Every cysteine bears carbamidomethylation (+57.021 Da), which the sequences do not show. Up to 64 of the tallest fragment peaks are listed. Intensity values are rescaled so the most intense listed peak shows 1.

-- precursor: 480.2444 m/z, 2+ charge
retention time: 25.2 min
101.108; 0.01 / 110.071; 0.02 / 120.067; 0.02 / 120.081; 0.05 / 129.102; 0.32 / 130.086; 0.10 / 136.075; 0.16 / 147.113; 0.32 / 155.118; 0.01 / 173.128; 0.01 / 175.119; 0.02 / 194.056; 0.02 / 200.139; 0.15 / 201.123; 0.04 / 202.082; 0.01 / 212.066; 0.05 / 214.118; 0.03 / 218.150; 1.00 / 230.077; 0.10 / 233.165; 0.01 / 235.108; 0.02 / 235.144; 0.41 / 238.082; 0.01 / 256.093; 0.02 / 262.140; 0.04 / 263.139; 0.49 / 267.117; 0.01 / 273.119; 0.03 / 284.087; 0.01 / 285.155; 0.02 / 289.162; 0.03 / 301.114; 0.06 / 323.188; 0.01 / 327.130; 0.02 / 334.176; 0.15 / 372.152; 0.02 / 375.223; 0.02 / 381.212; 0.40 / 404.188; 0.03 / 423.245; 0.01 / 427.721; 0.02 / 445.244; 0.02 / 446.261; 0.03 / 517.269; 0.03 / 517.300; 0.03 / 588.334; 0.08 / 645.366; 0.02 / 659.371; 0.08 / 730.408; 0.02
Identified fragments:
147.113 → y1 +K
262.140 → y2 +D
375.223 → y3 +L
446.261 → y4 +A
517.300 → y5 +A
588.334 → y6 +A
659.371 → y7 +A
730.408 → y8 +A
230.077 → b2 +(fo)-SN
301.114 → b3 +A
372.152 → b4 +A
129.102 → y1-H2O
130.086 → y1-NH3
212.066 → b2-H2O
284.087 → b3-NH3
202.082 → a2
273.119 → a3
214.118 → internal AAA
285.155 → internal AAAA
101.108 → Imm-K
Plausible peptides: {"(fo)-SNAAAAALDK": "high, 90%"}
Modified residues: formylation on the N-terminus
Monoisotopic mass: 958.4720 Da
Cleavages seen: 8 of 9
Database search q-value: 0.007
Observed mass: 958.474 Da

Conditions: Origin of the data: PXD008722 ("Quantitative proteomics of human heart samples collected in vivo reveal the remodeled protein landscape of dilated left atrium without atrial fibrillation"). Sample species: Homo sapiens. Conditions of this sample: material: right atrium biopsy; clinical group: mitral valve regurgitation; fraction: 10. Digestion enzyme: trypsin. The spectra come from Q Exactive, and fragmentation was by HCD.